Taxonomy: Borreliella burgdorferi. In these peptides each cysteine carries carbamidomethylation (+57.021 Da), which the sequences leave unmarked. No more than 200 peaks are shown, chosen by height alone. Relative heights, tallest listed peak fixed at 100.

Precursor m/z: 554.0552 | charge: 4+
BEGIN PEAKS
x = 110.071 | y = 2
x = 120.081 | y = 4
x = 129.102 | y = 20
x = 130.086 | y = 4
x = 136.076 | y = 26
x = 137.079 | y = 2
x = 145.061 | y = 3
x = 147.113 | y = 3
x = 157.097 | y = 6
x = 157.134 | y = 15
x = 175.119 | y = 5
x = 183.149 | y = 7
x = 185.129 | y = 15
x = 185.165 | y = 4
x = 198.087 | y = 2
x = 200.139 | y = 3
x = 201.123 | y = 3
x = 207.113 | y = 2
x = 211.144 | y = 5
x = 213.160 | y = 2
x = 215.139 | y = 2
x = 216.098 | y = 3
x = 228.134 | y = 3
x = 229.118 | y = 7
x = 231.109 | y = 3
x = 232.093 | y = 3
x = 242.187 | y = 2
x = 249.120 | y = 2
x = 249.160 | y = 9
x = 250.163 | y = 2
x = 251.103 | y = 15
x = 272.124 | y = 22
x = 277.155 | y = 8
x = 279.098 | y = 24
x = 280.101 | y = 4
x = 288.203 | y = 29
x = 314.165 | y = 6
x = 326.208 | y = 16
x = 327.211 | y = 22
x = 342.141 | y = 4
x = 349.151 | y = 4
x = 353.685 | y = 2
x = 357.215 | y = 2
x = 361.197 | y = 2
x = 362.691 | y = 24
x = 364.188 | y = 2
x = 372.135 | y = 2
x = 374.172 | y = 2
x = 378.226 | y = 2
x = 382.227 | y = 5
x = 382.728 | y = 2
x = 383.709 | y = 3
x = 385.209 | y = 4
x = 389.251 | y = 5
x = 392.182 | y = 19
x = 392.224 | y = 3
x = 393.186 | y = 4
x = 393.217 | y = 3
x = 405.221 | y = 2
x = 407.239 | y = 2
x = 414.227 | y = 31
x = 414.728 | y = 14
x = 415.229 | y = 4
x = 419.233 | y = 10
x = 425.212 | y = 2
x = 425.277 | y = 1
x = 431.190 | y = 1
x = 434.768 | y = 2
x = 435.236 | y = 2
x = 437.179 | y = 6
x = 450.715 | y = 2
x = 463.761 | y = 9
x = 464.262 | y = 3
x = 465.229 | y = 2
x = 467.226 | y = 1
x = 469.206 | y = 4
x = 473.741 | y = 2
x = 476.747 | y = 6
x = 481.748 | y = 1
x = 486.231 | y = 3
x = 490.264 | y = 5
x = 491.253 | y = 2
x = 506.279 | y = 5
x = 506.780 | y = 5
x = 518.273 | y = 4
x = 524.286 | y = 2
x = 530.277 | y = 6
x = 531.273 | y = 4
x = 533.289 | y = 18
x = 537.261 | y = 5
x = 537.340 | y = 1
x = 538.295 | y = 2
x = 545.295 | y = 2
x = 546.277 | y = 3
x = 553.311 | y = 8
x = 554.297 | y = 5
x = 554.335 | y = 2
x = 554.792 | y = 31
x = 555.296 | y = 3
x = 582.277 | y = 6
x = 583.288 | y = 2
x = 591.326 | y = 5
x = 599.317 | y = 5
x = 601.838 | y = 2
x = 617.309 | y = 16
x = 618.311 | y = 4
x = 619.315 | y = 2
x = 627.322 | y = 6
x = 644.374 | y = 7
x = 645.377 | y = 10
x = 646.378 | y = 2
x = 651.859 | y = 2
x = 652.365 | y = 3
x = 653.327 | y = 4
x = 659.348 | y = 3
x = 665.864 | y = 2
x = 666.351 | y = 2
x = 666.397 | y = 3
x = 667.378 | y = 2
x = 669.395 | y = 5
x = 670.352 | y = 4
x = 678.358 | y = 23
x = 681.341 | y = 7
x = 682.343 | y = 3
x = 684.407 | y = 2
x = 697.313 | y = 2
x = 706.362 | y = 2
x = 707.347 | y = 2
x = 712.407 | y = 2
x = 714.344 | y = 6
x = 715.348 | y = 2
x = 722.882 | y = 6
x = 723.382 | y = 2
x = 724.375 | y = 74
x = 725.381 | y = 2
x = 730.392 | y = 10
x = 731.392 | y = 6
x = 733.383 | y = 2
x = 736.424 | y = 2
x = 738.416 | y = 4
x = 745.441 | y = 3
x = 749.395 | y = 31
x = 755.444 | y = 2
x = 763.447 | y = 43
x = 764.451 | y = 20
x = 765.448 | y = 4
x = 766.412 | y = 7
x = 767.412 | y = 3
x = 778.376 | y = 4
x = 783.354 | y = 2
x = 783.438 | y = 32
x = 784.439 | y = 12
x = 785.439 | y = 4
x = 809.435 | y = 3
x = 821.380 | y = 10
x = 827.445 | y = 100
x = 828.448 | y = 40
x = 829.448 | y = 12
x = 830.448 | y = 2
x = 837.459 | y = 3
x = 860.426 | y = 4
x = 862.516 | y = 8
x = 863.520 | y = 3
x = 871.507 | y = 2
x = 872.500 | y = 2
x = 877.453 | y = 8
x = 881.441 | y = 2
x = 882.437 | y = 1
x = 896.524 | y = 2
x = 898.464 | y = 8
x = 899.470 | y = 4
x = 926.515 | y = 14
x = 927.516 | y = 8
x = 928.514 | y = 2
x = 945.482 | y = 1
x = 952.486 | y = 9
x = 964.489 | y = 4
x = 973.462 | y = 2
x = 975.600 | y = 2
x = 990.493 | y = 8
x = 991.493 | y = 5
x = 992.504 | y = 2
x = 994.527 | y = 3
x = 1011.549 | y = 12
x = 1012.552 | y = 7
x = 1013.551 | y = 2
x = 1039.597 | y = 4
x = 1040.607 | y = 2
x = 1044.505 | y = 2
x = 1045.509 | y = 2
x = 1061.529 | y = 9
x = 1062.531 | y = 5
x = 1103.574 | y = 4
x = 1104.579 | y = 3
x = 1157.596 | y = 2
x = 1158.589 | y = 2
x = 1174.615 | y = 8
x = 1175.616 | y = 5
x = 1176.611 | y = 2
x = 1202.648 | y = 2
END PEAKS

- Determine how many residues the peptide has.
  19 residues.

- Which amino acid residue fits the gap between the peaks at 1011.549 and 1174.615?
  The peaks are 163.066 apart, matching tyrosine (Y) with residue mass 163.063.

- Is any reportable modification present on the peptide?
  Yes, record oxidation on M17.

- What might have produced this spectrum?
  IAIKENNIDYIVPLSHM(ox)VK (prob. 0.99)

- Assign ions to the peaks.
  imm H: 110.07
y1-H2O: 129.10
y1-NH3: 130.09
imm Y: 136.08
imm Y+i: 137.08
y1: 147.11
a2: 157.13
b2: 185.13
int(SHM(ox)): 372.14
y7-CH4SO²⁺: 382.23
y7-CH4SO²⁺+i: 382.73
b7-NH3²⁺: 383.71
int(IDY): 392.18
b7²⁺: 392.22
int(IDY)+i: 393.19
y3: 393.22
y7-H2O²⁺: 405.22
y7²⁺: 414.23
y7²⁺+i: 414.73
y7²⁺+2i: 415.23
int(PLSH): 435.24
y8²⁺: 463.76
y8²⁺+i: 464.26
int(KENN): 486.23
int(DYIV): 491.25
b9²⁺: 506.28
b9²⁺+i: 506.78
y4: 530.28
y4+i: 531.27
b5-H2O: 537.34
y5-CH4SO: 553.31
int(PLSHM(ox)): 582.28
int(PLSHM(ox))+i: 583.29
y10²⁺: 601.84
y5: 617.31
y5+i: 618.31
y5+2i: 619.32
b6-NH3: 652.37
y11²⁺: 659.35
y6-CH4SO: 666.40
b6: 669.40
int(PLSHM(ox)V): 681.34
int(PLSHM(ox)V)+i: 682.34
y6: 730.39
y6+i: 731.39
precursor³⁺: 738.42
a7: 755.44
y7-CH4SO: 763.45
y7-CH4SO+i: 764.45
y7-CH4SO+2i: 765.45
b7-NH3: 766.41
b7-NH3+i: 767.41
b7: 783.44
b7+i: 784.44
b7+2i: 785.44
y7-H2O: 809.44
y7: 827.45
y7+i: 828.45
y7+2i: 829.45
y7+3i: 830.45
y8-CH4SO: 862.52
y8-CH4SO+i: 863.52
b8: 896.52
y8: 926.52
y8+i: 927.52
y8+2i: 928.51
y9-CH4SO: 975.60
b9-NH3: 994.53
b9: 1011.55
b9+i: 1012.55
b9+2i: 1013.55
y9: 1039.60
y9+i: 1040.61
b10-NH3: 1157.60
b10-NH3+i: 1158.59
b10: 1174.62
b10+i: 1175.62
b10+2i: 1176.61

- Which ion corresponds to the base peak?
  m/z 827.445 is labelled y7, which refers to the last 7 residues (PLSHMVK), charge 1+.